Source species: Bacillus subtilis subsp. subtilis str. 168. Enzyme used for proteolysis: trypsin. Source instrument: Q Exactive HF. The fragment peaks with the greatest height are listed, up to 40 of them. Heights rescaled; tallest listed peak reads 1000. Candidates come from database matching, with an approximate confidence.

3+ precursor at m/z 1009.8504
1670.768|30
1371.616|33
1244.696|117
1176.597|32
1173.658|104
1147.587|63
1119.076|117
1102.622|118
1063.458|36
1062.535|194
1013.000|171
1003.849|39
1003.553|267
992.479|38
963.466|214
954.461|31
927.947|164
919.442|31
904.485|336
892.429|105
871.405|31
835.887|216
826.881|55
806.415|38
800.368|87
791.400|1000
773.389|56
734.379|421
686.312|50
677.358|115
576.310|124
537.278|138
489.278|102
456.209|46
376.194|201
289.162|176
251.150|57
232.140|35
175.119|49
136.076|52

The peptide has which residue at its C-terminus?
That is arginine (R).

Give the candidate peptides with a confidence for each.
- LHSAQPTAGESYELDAIAAVVLGGTSLSGGR, 99%

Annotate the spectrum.
| m/z | ion |
|---|---|
| 175.119 | y1 |
| 232.140 | y2 |
| 289.162 | y3 |
| 376.194 | y4 |
| 489.278 | y5 |
| 576.310 | y6 |
| 677.358 | y7 |
| 734.379 | y8 |
| 791.400 | y9 |
| 904.485 | y10 |
| 1003.553 | y11 |
| 1102.622 | y12 |
| 1173.658 | y13 |
| 1244.696 | y14 |
| 251.150 | b2 |
| 537.278 | b5 |
| 806.415 | b8 |
| 992.479 | b10 |
| 1371.616 | b13 |
| 686.312 | b13 2+ |
| 800.368 | b15 2+ |
| 1670.768 | b16 |
| 835.887 | b16 2+ |
| 892.429 | b17 2+ |
| 927.947 | b18 2+ |
| 963.466 | b19 2+ |
| 1013.000 | b20 2+ |
| 1062.535 | b21 2+ |
| 1119.076 | b22 2+ |
| 1147.587 | b23 2+ |
| 773.389 | y9-H2O |
| 826.881 | b16-H2O 2+ |
| 919.442 | b18-NH3 2+ |
| 954.461 | b19-H2O 2+ |
| 1003.849 | precursor-H2O 3+ |
| 456.209 | internal PTAGE |
| 136.076 | imm. Y |

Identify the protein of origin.
Ribose import permease protein RbsC (rbsC, P36948), residues 242 to 272.

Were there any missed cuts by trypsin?
Missed cleavages: none.

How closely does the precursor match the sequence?
Referenced to the computed m/z of 1009.8509, the error is -0.5 ppm.